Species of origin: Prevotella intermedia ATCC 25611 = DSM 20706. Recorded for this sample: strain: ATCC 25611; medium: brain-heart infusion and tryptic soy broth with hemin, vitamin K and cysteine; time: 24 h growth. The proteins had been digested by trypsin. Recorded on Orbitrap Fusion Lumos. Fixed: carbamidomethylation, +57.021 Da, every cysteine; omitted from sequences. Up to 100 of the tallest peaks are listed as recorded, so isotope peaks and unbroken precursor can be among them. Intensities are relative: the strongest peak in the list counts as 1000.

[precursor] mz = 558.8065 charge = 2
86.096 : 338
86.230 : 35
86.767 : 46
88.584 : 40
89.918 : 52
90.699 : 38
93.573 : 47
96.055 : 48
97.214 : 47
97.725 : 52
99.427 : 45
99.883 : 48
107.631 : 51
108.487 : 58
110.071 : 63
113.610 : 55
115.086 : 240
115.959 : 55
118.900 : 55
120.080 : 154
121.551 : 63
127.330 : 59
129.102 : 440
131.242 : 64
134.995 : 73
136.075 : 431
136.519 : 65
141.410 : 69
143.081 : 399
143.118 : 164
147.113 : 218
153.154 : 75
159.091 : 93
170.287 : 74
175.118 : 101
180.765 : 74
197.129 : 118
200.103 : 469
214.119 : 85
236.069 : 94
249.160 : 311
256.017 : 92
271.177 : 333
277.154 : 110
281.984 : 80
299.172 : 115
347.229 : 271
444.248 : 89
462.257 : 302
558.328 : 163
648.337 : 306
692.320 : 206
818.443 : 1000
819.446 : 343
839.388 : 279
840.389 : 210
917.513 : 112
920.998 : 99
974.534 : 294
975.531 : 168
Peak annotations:
147.113,y1
347.229,y3
462.257,y4
648.337,y5
818.443,y7
917.513,y8
974.534,y9
143.081,b2
200.103,b3
299.172,b4
129.102,y1-H2O
444.248,y4-H2O
115.086,a2
271.177,a4
214.119,internal GVG
86.096,imm. L/I
159.091,imm. W
819.446,y7 M+1
975.531,y9 M+1
Rank 1: AAGVGLWN(deam)SIK (0.50); AAGVGIWN(deam)SIK (0.50)